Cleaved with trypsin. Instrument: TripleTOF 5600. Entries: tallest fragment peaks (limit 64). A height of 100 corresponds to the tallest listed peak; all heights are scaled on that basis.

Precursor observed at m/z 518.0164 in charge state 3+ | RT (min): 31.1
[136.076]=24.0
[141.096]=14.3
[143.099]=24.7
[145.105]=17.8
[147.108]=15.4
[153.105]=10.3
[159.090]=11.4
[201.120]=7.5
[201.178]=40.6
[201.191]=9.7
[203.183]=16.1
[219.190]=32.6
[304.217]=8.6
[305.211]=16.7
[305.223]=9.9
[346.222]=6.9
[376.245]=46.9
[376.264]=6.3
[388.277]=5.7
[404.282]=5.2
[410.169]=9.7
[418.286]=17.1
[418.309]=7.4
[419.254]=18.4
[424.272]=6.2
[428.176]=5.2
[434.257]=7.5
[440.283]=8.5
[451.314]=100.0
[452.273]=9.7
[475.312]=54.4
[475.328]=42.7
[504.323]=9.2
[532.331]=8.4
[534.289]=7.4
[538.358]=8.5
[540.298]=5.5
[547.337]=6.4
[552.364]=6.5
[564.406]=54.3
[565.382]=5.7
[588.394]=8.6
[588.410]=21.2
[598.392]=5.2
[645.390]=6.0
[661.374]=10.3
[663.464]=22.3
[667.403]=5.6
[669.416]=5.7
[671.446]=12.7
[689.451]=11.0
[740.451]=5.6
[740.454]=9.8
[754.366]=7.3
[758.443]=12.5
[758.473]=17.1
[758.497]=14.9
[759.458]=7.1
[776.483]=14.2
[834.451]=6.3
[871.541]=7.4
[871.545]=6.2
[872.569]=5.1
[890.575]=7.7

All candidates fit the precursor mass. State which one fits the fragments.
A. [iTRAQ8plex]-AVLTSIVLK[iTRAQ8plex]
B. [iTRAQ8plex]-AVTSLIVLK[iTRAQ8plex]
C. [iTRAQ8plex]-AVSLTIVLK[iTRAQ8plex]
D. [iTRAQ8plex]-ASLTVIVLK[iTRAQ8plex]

Answer: A

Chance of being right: 99%
Marked peaks:
305.21	intact tag
376.25	b1+
451.31	y1+
475.31	b2+
564.41	y2+
588.41	b3+
663.46	y3+
671.45	b4-H2O+
689.45	b4+
758.47	b5-H2O+
776.48	b5+
871.55	b6-H2O+